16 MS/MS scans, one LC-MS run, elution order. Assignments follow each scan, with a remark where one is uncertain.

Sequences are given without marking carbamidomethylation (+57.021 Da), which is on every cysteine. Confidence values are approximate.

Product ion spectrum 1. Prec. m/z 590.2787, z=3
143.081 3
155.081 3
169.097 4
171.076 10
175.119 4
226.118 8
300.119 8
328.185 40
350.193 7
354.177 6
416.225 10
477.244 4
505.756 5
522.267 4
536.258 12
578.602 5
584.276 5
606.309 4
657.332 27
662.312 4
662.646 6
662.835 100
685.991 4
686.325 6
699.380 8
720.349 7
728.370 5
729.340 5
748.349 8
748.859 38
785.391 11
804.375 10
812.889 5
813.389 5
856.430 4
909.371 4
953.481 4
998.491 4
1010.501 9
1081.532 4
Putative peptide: GSQGDP(ox)GRP(ox)GEP(ox)GLP(ox)GAR (75%)
Peak annotations:
175.12	y1
416.23	y4
699.38	y7
350.19	y7^2
998.49	y10
606.31	y12^2
662.84	y13^2
720.35	y14^2
748.86	y15^2
812.89	y16^2
804.38	y16-NH3^2
584.28	precursor-H2O^3
143.08	internal P(ox)G-CO
171.08	internal P(ox)G
300.12	internal P(ox)GE
813.39	y16^2 isotope

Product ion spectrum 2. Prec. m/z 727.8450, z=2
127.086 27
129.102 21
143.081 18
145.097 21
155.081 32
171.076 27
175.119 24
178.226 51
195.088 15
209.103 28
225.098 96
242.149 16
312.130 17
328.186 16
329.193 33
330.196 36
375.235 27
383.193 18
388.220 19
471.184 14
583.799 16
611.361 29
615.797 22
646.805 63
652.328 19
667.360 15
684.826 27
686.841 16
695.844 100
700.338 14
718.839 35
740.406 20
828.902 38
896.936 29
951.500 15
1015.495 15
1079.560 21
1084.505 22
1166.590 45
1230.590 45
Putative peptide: SHSQM(ox)QEHVSLR (99%)
Modified residues: oxidation on M5
Molecular formula: C58H95N21O21S
Mass error: +1.5 ppm
Protein's organism: Homo sapiens
Specificity: one end was not made by the enzyme
Peak annotations:
175.12	y1
375.24	y3
611.36	y5
740.41	y6
1015.50	y8
1230.59	y10
615.80	y10^2
225.10	b2
312.13	b3
951.50	y8-CH4SO
1079.56	y9-CH4SO
1166.59	y10-CH4SO
583.80	y10-CH4SO^2
695.84	precursor-CH4SO^2
718.84	precursor-H2O^2

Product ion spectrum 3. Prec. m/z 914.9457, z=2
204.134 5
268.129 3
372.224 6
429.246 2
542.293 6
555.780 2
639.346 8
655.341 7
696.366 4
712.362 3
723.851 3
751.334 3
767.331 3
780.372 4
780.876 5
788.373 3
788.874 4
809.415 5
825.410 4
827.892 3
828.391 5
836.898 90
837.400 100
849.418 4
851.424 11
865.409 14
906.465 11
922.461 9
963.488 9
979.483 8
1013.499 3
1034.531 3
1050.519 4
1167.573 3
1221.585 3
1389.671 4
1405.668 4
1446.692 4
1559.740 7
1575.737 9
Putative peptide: VGP(ox)P(ox)GPSGNAGPP(ox)GPP(ox)GPAGK (25%) or VGPP(ox)GPSGNAGPP(ox)GP(ox)P(ox)GPAGK (20%) or VGPP(ox)GPSGNAGP(ox)P(ox)GPP(ox)GPAGK (20%)
These differ only in where the modification sits.
Peak annotations for the leading candidate:
204.13	y2
372.22	y4
429.25	y5
542.29	y6
639.35	y7
696.37	y8
809.42	y9
906.47	y10
963.49	y11
1034.53	y12
1389.67	y16
1446.69	y17
723.85	y17^2
1559.74	y18
780.37	y18^2
836.90	y19^2
865.41	y20^2
827.89	y19-H2O^2
828.39	y19-NH3^2
268.13	internal P(ox)GP
780.88	y18^2 isotope
837.40	y19^2 isotope

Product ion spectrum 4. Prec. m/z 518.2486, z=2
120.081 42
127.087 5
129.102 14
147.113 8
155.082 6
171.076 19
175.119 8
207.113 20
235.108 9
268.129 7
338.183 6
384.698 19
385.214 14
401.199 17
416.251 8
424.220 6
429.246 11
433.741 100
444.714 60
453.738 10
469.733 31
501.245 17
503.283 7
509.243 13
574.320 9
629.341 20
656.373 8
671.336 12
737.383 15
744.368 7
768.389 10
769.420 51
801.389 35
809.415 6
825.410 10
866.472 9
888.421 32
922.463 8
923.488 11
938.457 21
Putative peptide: FSGDKYYR (99%)
Modified residues: none
Molecular formula: C48H66N12O14
Mass error: +0.5 ppm
Protein's organism: Homo sapiens
Specificity: one end was not made by the enzyme
Peak annotations:
175.12	y1
338.18	y2
501.25	y3
629.34	y4
744.37	y5
801.39	y6
401.20	y6^2
888.42	y7
444.71	y7^2
235.11	b2
268.13	b5^2
207.11	a2
509.24	precursor-H2O^2
120.08	immonium F

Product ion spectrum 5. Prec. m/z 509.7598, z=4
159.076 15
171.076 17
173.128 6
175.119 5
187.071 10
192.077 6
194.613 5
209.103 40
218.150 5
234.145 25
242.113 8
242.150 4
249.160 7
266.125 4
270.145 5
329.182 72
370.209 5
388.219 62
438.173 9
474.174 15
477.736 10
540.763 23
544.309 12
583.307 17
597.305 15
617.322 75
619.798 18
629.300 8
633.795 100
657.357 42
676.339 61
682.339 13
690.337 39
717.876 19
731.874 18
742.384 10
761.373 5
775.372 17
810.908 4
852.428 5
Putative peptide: GEP(ox)GPRGERGEAGIP(ox)GVP(ox)GAK (35%)
Peak annotations:
218.15	y2
388.22	y4
194.61	y4^2
544.31	y6
657.36	y7
329.18	y7^2
617.32	y19^3
187.07	b2
633.80	b13^2
690.34	b14^2
775.37	b16^2
370.21	y4-H2O
159.08	a2
171.08	internal P(ox)G
242.11	internal P(ox)GA
242.15	internal AGI
270.15	internal P(ox)GV

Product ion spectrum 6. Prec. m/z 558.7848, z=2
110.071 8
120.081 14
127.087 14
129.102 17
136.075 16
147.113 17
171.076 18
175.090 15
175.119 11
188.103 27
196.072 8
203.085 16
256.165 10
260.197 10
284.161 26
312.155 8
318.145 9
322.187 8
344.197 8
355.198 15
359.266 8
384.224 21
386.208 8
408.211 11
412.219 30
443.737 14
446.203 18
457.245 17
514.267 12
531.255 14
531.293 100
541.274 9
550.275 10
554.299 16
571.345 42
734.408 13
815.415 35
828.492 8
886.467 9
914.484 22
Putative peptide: AMVGGHLEFR (70%)
Peak annotations:
175.12	y1
322.19	y2
815.42	y7
408.21	y7^2
914.48	y8
203.09	b2
175.09	a2
550.28	precursor-NH3^2
110.07	immonium H
120.08	immonium F

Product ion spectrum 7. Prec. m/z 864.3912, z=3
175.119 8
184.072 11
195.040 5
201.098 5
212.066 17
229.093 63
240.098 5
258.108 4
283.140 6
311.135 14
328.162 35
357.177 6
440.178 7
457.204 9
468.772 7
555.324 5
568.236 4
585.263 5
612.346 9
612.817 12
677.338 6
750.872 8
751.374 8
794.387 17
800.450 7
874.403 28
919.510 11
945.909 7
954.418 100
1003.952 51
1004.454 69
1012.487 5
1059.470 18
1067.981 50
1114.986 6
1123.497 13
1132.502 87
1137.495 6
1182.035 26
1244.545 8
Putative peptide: NNVEQVCCSFECQPARGPP(ox)GLR (70%)
Peak annotations:
175.12	y1
555.32	y5
612.35	y6
468.77	y9^2
612.82	y11^2
677.34	y12^2
750.87	y13^2
794.39	y14^2
874.40	y15^2
954.42	y16^2
1003.95	y17^2
1067.98	y18^2
1132.50	y19^2
1182.04	y20^2
229.09	b2
328.16	b3
457.20	b4
585.26	b5
919.51	y9-NH3
945.91	y16-NH3^2
1059.47	y18-NH3^2
1123.50	y19-H2O^2
212.07	b2-NH3
311.14	b3-NH3
440.18	b4-NH3
568.24	b5-NH3
201.10	a2
240.10	internal EQ-H2O
258.11	internal EQ
357.18	internal VEQ
751.37	y13^2 isotope
1004.45	y17^2 isotope

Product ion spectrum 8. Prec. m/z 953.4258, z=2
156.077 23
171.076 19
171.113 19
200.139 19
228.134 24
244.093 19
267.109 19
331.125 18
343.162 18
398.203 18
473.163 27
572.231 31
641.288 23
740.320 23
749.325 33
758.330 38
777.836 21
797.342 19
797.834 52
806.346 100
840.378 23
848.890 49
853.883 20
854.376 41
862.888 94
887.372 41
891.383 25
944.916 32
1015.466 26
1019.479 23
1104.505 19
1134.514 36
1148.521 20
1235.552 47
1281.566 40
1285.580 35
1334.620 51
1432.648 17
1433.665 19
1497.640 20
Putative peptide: DNENVVNEYSSELEKH (70%)
Peak annotations:
156.08	y1
1235.55	y10
1334.62	y11
473.16	b4
572.23	b5
331.13	a3
944.92	precursor-NH3^2
343.16	internal ENV

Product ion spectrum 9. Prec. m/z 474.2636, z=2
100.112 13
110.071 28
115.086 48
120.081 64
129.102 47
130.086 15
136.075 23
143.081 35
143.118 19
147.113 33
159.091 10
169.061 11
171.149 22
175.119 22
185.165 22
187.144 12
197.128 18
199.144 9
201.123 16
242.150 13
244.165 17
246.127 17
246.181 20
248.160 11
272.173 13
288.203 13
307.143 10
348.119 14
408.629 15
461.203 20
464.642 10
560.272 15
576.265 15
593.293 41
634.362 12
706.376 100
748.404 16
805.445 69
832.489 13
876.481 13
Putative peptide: AAVLW(diox)EVK (90%)
Modified residues: dioxidation on W5
Molecular formula: C44H70N10O13
Mass error: +0.3 ppm
Protein's organism: Homo sapiens
Peak annotations:
147.11	y1
246.18	y2
593.29	y4
706.38	y5
805.45	y6
876.48	y7
143.08	b2
242.15	b3
129.10	y1-H2O
130.09	y1-NH3
576.27	y4-NH3
115.09	a2
348.12	internal W(diox)E
461.20	internal LW(diox)E
560.27	internal VLW(diox)E
159.09	immonium W

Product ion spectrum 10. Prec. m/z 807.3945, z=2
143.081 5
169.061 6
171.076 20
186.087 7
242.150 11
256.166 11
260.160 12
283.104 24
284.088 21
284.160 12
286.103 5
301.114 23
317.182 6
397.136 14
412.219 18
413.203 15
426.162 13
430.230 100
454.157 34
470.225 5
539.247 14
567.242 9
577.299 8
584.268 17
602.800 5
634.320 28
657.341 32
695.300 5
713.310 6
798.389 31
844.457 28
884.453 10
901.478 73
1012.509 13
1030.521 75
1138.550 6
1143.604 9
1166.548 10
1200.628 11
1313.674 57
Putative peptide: QGDP(ox)GIEGPIGFP(ox)GP(ox)K (75%)
Peak annotations:
260.16	y2
317.18	y3
430.23	y4
577.30	y5
634.32	y6
844.46	y8
901.48	y9
1030.52	y10
1143.60	y11
1200.63	y12
1313.67	y13
657.34	y13^2
186.09	b2
301.11	b3
584.27	b6
713.31	b7
242.15	y2-H2O
412.22	y4-H2O
413.20	y4-NH3
884.45	y9-NH3
1012.51	y10-H2O
169.06	b2-NH3
283.10	b3-H2O
284.09	b3-NH3
397.14	b4-NH3
454.16	b5-NH3
567.24	b6-NH3
695.30	b7-H2O
1166.55	b12-H2O
798.39	precursor-H2O^2
143.08	internal P(ox)G-CO
171.08	internal P(ox)G
284.16	internal P(ox)GI
286.10	internal GDP(ox)
470.23	internal P(ox)GIEG

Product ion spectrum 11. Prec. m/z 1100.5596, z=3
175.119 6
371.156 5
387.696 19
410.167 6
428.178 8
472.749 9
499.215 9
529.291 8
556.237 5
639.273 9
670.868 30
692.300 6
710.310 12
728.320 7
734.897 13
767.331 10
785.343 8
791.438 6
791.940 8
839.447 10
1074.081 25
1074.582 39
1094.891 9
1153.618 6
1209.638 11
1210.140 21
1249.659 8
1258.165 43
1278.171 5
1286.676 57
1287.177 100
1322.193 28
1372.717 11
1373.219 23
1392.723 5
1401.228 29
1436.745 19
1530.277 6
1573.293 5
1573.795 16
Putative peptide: GPSGEAGTAGPP(ox)GTP(ox)GPQGLLGAP(ox)GILGLP(ox)GSRGER (35%)
Peak annotations:
175.12	y1
387.70	y7^2
472.75	y9^2
529.29	y10^2
670.87	y13^2
734.90	y15^2
791.44	y16^2
1074.08	y22^2
1209.64	y25^2
1258.17	y26^2
1286.68	y27^2
1322.19	y28^2
1372.72	y29^2
1401.23	y30^2
1436.75	y31^2
1573.29	y34^2
428.18	b5
499.22	b6
556.24	b7
728.32	b9
785.34	b10
1249.66	y26-NH3^2
1278.17	y27-NH3^2
1392.72	y30-NH3^2
410.17	b5-H2O
639.27	b8-H2O
710.31	b9-H2O
767.33	b10-H2O
1094.89	precursor-NH3^3
371.16	internal PSGE
791.94	y16^2 isotope
1074.58	y22^2 isotope
1210.14	y25^2 isotope
1287.18	y27^2 isotope
1373.22	y29^2 isotope
1573.80	y34^2 isotope

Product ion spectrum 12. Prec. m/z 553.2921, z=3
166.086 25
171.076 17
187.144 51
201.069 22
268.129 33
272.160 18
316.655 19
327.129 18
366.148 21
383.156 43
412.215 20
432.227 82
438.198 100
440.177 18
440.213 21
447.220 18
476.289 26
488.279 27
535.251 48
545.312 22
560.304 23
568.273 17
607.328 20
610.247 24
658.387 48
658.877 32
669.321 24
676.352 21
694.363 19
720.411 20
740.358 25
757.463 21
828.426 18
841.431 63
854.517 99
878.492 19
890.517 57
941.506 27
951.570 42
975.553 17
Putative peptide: GDP(ox)GPP(ox)GPPPVILPGMK (50%) or GDPGP(ox)P(ox)GPPPVILPGMK (20%)
These differ only in where the modification sits.
Peak annotations for the leading candidate:
432.23	y4
545.31	y5
757.46	y7
854.52	y8
951.57	y9
476.29	y9^2
440.18	b5
610.25	b7
268.13	internal P(ox)GP
383.16	internal DP(ox)GP
438.20	internal P(ox)GPP(ox)G
535.25	internal P(ox)GPP(ox)GP

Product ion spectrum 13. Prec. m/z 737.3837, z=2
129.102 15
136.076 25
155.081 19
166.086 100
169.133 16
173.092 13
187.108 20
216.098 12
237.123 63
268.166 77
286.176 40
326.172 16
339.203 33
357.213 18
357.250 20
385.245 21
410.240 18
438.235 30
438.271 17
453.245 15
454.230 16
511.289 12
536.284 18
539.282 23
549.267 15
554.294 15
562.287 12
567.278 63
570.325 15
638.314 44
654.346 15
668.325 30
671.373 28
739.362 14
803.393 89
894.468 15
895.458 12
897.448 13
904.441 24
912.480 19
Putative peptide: VSVVANTPSGPVEAF (99%)
Modified residues: none
Molecular formula: C66H104N16O22
Mass error: +1.2 ppm
Protein's organism: Homo sapiens
Specificity: one end was not made by the enzyme
Peak annotations:
166.09	y1
237.12	y2
562.29	y5
803.39	y8
904.44	y9
187.11	b2
286.18	b3
385.25	b4
570.33	b6
671.37	b7
912.48	b10
268.17	b3-H2O
438.27	b5-H2O
654.35	b7-NH3
894.47	b10-H2O
895.46	b10-NH3
357.25	a4
155.08	internal GP
216.10	internal NT
326.17	internal PVE
357.21	internal SVVA
438.24	internal PSGPV
567.28	internal PSGPVE

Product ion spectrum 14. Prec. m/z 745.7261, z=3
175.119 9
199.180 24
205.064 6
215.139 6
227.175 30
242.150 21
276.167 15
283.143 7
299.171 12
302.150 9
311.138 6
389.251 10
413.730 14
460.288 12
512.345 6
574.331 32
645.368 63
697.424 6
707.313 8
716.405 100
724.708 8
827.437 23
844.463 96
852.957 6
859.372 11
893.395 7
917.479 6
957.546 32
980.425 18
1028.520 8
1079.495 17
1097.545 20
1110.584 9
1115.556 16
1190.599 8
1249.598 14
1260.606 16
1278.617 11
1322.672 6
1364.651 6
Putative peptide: LLLTAGQSEDSYLQAANALTR (99%)
Modified residues: none
Molecular formula: C96H159N27O34
Mass error: +1.0 ppm
Protein's organism: Homo sapiens
Specificity: one end was not made by the enzyme
Peak annotations:
175.12	y1
276.17	y2
389.25	y3
460.29	y4
574.33	y5
645.37	y6
716.41	y7
844.46	y8
957.55	y9
1322.67	y12
227.18	b2
512.35	b5
697.42	b7
1028.52	b10
1115.56	b11
1278.62	b12
827.44	y8-NH3
413.73	y8-H2O^2
1097.55	b11-H2O
1260.61	b12-H2O
199.18	a2
215.14	internal LT
242.15	internal LQ
299.17	internal NAL

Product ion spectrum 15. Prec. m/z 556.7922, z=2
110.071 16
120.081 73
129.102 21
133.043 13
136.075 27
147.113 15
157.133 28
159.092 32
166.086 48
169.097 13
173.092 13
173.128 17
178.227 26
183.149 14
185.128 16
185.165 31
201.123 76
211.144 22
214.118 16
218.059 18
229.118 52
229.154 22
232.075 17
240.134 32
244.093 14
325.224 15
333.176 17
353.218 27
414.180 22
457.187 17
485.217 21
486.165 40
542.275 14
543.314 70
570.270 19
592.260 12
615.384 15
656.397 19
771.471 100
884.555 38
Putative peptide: GCPAALPLSNL (80%)
Peak annotations:
333.18	y3
543.31	y5
656.40	y6
218.06	b2
457.19	b5
570.27	b6
229.12	y2-NH3
542.28	a6
133.04	immonium C(cam)

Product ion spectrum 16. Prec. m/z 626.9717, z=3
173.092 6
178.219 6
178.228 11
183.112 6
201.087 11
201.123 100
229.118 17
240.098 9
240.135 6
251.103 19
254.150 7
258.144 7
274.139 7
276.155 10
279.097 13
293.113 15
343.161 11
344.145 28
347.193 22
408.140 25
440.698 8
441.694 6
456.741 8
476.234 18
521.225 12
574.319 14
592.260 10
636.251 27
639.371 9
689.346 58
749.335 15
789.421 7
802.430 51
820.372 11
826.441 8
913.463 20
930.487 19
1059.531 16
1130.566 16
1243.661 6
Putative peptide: DLDYELAEQLDNIAEK (99%)
Modified residues: none
Molecular formula: C81H127N19O32
Mass error: +2.0 ppm
Protein's organism: Homo sapiens
Specificity: one end was not made by the enzyme
Peak annotations:
276.16	y2
347.19	y3
574.32	y5
689.35	y6
802.43	y7
930.49	y8
1059.53	y9
1130.57	y10
1243.66	y11
229.12	b2
344.15	b3
636.25	b5
749.34	b6
820.37	b7
258.14	y2-H2O
913.46	y8-NH3
456.74	y8-H2O^2
201.12	a2
173.09	internal AE-CO
201.09	internal AE
251.10	internal DY-CO
279.10	internal DY
293.11	internal YE
343.16	internal LDN
408.14	internal DYE
521.23	internal LDYE

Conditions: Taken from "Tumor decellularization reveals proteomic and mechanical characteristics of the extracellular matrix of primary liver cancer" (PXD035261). Organism(s): Homo sapiens. The study characterizes the extracellular matrix of primary liver cancers (hepatocellular carcinoma and cholangiocarcinoma) by decellularizing tumor and adjacent liver tissue and profiling the matrix proteome, alongside mechanical testing. Tumor and adjacent non-tumor matrix scaffolds from patients were analyzed by label-free proteomics, some with repeat injections. Decellularized ECM scaffolds homogenized, reduced (DTT), alkylated (CAA), deglycosylated (PNGase F), trypsin digested in SDC, C18 stage-tip desalted; nanoLC-MS/MS on ReproSil C18, 90 min gradient, Orbitrap Fusion Lumos, positive mode, DDA with HCD. Digestion was done with trypsin. These are HCD spectra acquired on Orbitrap Fusion Lumos.